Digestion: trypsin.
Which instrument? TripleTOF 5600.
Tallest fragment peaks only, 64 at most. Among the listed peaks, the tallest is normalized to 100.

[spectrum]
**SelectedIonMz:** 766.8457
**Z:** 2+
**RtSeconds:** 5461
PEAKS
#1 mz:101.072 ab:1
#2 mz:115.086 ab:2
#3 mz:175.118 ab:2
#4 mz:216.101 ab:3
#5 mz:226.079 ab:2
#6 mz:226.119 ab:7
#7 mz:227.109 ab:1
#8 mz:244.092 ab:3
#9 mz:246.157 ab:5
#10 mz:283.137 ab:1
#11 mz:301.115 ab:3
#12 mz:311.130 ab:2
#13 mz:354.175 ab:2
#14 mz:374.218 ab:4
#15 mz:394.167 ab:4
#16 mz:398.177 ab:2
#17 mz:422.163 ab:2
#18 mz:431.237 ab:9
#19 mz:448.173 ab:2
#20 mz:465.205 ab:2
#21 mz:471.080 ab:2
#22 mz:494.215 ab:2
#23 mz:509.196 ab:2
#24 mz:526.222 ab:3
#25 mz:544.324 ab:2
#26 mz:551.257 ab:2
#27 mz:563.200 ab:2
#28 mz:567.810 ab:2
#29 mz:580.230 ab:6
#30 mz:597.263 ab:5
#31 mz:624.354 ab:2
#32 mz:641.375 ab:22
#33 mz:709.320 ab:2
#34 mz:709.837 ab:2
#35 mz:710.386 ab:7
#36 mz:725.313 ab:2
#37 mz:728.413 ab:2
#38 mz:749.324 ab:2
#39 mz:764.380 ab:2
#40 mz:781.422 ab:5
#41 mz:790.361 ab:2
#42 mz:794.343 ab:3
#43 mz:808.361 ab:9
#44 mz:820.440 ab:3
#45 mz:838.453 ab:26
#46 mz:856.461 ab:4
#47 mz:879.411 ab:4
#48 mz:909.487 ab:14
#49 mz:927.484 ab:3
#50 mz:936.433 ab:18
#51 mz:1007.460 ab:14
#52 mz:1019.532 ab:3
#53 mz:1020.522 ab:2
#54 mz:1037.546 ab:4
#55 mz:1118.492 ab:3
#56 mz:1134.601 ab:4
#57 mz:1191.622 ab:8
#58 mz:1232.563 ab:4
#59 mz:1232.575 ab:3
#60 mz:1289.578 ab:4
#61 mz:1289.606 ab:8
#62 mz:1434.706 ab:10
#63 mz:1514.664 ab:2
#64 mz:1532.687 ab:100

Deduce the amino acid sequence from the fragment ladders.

The neutral mass of the precursor (m/z 766.8457, 2+) is 1531.677 Da.

y-ion ladder, read starting at the C-terminus, from H2O plus a proton (19.018):
y1 175.118: +156.100 = R
y2 246.157: +71.039 = A
y3 374.218: +128.061 = Q
y4 431.237: +57.019 = G
y5 544.324: +113.087 = L/I
y6 641.375: +97.051 = P
y7 808.361: +166.986 = S(+79.97)
y8 879.411: +71.050 = A
y9 936.433: +57.022 = G
y10 1007.460: +71.027 = A
y12 1232.575: +225.115 = possibly P + Q (order not shown)
y13 1289.606: +57.031 = G
Delta (MH+ - last y): 243.08 = possibly D + Q, or E + N (order not shown)

b series, N-terminal end first, starting from the mass of a proton (1.007):
b2 244.092: +243.085 = possibly D + Q, or E + N, or G + W (order not shown)
b3 301.115: +57.023 = G
b5 526.222: +225.107 = possibly P + Q (order not shown)
b6 597.263: +71.041 = A
b? 725.313: +128.050 = possibly Q, or A + G (order not shown)

What the steps support is {243.085}G{225.107}AGAS[Phospho]PLGQAR; they leave the rest open. Mass does not tell L from I, so L stands for either.

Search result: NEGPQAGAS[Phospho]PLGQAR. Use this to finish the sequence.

243.085: NE, 243.086 by calculation
225.107: PQ, 225.111 by calculation
The peptide's calculated mass is 1531.678 Da.

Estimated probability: 99%
Annotation: imm Q (101.072), y1 (175.118), a2 (216.101), b2-H2O (226.079), PQ internal (226.119), b2 (244.092), y2 (246.157), b3 (301.115), GPQA internal (354.175), y3 (374.218), y4 (431.237), b5-NH3 (509.196), b5 (526.222), y5 (544.324), y12-H3PO4^2 (567.810), b6-NH3 (580.230), b6 (597.263), y6-NH3 (624.354), y6 (641.375), y14^2 (709.837), y7-H3PO4 (710.386), b8 (725.313), y8-H3PO4 (781.422), y7-H2O (790.361), b9-H3PO4 (794.343), y7 (808.361), y9-H3PO4 (838.453), y8 (879.411), y10-H3PO4 (909.487), y9 (936.433), y10 (1007.460), y11-H3PO4 (1037.546), y11-NH3 (1118.492), y12-H3PO4 (1134.601), y13-H3PO4 (1191.622), y12 (1232.575), y13 (1289.606), prec (1532.687)